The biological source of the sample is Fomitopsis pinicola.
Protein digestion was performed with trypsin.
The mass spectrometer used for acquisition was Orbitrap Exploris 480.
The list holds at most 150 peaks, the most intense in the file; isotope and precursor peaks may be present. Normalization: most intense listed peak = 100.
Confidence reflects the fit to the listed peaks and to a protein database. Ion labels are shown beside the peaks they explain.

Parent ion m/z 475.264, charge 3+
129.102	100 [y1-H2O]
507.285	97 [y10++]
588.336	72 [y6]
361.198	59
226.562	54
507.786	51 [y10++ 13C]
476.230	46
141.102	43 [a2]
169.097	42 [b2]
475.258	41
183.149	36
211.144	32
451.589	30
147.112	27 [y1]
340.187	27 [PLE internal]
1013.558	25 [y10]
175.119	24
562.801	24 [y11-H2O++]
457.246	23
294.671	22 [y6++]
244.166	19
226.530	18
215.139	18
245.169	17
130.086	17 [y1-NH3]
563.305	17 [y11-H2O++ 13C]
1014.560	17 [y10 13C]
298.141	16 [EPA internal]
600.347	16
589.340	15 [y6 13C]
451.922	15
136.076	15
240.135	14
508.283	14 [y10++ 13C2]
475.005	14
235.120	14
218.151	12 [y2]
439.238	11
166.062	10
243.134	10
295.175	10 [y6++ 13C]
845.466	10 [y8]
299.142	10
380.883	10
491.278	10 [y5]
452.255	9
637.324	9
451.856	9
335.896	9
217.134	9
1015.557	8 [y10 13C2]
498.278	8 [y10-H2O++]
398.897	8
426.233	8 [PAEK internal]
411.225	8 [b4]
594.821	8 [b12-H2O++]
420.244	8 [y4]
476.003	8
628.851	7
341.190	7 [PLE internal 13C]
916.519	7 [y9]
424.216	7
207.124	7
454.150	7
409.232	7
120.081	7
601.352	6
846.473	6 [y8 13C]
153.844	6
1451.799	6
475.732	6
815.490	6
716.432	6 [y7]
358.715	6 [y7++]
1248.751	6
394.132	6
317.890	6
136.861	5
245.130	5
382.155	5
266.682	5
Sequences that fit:
#1 APLEPAEKPATTAK (secure)
Mods: none; Share of listed intensity explained: 51%; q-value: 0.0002